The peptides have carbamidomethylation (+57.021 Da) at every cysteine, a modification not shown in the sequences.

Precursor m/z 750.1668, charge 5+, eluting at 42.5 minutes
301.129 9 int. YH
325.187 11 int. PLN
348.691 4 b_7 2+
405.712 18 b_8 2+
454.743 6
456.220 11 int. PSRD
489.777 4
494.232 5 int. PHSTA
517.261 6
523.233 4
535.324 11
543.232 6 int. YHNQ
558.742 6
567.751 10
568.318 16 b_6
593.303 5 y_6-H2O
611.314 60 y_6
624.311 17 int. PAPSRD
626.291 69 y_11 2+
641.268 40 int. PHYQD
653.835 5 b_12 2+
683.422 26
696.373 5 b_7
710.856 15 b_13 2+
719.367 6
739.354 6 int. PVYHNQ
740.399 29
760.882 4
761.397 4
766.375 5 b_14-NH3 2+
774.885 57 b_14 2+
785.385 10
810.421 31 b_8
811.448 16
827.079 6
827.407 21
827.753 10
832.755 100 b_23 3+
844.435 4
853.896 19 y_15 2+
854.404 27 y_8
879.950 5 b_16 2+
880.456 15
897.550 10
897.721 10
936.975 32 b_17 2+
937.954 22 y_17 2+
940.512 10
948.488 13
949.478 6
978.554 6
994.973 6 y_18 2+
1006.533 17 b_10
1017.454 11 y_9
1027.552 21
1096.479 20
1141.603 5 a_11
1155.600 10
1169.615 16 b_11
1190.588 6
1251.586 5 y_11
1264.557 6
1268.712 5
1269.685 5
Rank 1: RPAGSVQNPVYHNQPLNPAPSRDPHYQDPHSTAV
Conf.: 0.90
Monoisotopic mass: 3745.8098 Da; Error: -3.2 ppm; Matched intensity: 67%; Backbone bonds with an ion: 15 of 33; Source protein: Epidermal growth factor receptor (EGFR, P00533); Order not shown by the fragments: R1-V6, P9-V10, P15-L16, P18-A19, P20-D23, P24-H25, Q27-D28, P29-V34

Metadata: The sample was obtained from Homo sapiens. Recorded for this sample: material: cells; treatment: EGF; extract: EGFR immunoprecipitate; method: AP-MS, Q Exactive. Peptides were fragmented with HCD.